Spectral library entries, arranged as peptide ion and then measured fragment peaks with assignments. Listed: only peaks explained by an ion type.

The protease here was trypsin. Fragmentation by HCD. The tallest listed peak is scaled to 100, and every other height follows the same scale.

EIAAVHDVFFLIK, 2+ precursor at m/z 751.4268
m=171.114 h=36 internal AV
m=185.129 h=11 internal IA
m=215.140 h=100 a2
m=243.135 h=30 b2
m=253.095 h=19 internal HD
m=260.198 h=51 y2
m=296.162 h=39 b3-H2O
m=314.171 h=47 b3
m=352.163 h=16 internal VHD
m=367.198 h=18 b4-H2O
m=373.282 h=15 y3
m=385.209 h=28 b4
m=509.790 h=36 y8^2+
m=520.355 h=15 y4
m=594.846 h=16 y10^2+
m=621.335 h=12 b6
m=630.365 h=30 y11^2+
m=667.416 h=18 y5
m=736.359 h=12 b7
m=742.422 h=18 parent-H2O^2+
m=766.489 h=17 y6
m=817.417 h=21 b8-H2O
m=835.430 h=23 b8
m=881.521 h=37 y7
m=964.491 h=17 b9-H2O
m=982.502 h=37 b9
m=1018.573 h=71 y8
m=1111.555 h=19 b10-H2O
m=1117.651 h=24 y9
m=1129.572 h=45 b10
m=1188.664 h=15 y10
m=1242.659 h=28 b11
m=1259.718 h=21 y11
Certainty: confident

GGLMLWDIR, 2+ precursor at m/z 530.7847
m=175.119 h=22 y1
m=228.135 h=67 b3
m=288.202 h=100 y2
m=403.234 h=15 y3
m=589.309 h=71 y4
m=702.394 h=97 y5
m=833.437 h=48 y6
Certainty: confident

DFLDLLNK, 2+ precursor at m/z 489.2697
m=120.081 h=76 immonium F
m=129.102 h=29 y1-H2O
m=130.086 h=13 y1-NH3
m=147.113 h=28 y1
m=199.182 h=8 internal LL-CO
m=201.123 h=14 internal LD-CO
m=227.177 h=7 internal LL
m=229.118 h=19 internal LD
m=235.107 h=100 a2
m=261.157 h=30 y2
m=263.102 h=17 b2
m=342.202 h=13 internal LDL
m=374.240 h=11 y3
m=487.329 h=9 y4
m=491.214 h=8 b4
m=602.353 h=25 y5
m=715.434 h=26 y6
Certainty: confident

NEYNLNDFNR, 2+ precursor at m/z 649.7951
m=136.076 h=76 immonium Y
m=175.119 h=26 y1
m=200.140 h=5 internal NL-CO
m=216.098 h=66 a2
m=226.083 h=29 b2-H2O
m=228.134 h=6 internal NL
m=244.093 h=68 b2
m=250.120 h=7 internal YN-CO
m=272.136 h=6 y2-NH3
m=278.113 h=15 internal YN
m=289.163 h=19 y2
m=389.147 h=10 b3-H2O
m=390.134 h=9 b3-NH3
m=407.158 h=24 b3
m=436.231 h=38 y3
m=551.260 h=21 y4
m=641.279 h=9 parent-NH3^2+
m=665.302 h=65 y5
m=778.385 h=48 y6
m=875.399 h=15 y7-NH3
m=892.428 h=82 y7
m=1038.460 h=15 y8-NH3
m=1055.492 h=100 y8
Certainty: confident